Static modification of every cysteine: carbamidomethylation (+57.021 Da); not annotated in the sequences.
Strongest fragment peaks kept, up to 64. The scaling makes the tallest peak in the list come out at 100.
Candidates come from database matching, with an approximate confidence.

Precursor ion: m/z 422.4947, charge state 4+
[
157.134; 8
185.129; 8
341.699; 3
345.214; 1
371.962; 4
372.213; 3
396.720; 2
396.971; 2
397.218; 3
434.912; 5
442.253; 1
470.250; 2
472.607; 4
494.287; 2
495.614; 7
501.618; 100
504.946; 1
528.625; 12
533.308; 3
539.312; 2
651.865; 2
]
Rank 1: ALSLLLHAADISHPTK 99%
PTMs: none
Mass error: +1.9 ppm
Share of listed intensity explained: 80%
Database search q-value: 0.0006
Protein: Dual specificity calcium/calmodulin-dependent 3',5'-cyclic nucleotide phosphodiesterase 1B (Pde1b, Q01065)
Species: Mus musculus
Neutral mass: 1685.950 Da
Residues the ladder does not order: L6-H7, A8-D10, I11-H13, P14-K16
Marked peaks:
* 157.134 = a2+
* 185.129 = b2+
* 341.699 = y6++
* 345.214 = y3+
* 397.218 = y11+++
* 434.912 = y12+++
* 470.250 = y9++
* 472.607 = y13+++
* 494.287 = b10-H2O++
* 501.618 = y14+++
* 539.312 = y15+++
* 651.865 = y12++

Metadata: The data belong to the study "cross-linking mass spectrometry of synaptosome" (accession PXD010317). The origin of the sample is Mus musculus. Recorded for this sample: run type: fraction series; strain: C57BL/6; material: cerebellum; extract: synaptosome fraction; treatment: DSSO cross-linking; fraction: SCX fraction 18. enzyme=trypsin. Recorded with CID fragmentation (instrument: LTQ Orbitrap Elite).